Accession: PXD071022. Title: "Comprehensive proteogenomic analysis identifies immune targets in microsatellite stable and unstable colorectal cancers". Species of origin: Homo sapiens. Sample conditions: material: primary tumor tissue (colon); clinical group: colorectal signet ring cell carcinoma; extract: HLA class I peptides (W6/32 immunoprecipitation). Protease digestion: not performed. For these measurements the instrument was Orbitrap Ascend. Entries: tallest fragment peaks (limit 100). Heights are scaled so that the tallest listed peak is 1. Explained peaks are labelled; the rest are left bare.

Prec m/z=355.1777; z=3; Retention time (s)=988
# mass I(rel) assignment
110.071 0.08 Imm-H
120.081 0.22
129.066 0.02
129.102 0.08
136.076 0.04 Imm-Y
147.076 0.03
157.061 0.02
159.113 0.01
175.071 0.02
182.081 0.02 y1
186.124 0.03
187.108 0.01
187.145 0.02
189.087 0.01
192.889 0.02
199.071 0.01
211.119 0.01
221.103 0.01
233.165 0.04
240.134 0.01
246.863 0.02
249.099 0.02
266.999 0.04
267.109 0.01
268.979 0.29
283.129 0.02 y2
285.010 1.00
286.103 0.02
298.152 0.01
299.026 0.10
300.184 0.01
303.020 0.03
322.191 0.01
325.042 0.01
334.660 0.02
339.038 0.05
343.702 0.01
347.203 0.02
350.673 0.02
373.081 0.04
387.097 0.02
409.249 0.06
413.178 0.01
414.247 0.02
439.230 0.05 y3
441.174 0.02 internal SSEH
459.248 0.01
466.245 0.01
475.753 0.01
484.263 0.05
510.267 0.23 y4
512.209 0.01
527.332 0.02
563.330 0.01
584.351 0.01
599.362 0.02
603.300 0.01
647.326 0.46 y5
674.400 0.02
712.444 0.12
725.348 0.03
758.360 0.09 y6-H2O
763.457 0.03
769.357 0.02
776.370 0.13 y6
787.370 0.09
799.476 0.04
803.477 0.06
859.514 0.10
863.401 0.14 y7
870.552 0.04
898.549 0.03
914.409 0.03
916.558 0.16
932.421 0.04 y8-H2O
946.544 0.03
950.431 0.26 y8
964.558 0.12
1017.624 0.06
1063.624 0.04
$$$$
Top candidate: ISSEHARTY (prob. 99%)
Calculated mass: 1062.5094 Da | Error: +1.7 ppm | Bond coverage: 8 of 8 | Order not fixed by the main ion series: none
Probably mixed in: FIREKGKSV, 3+, precursor 355.21. Ions: b5 674.400, y7 803.477, b7 859.514, y8 916.558, b8 946.544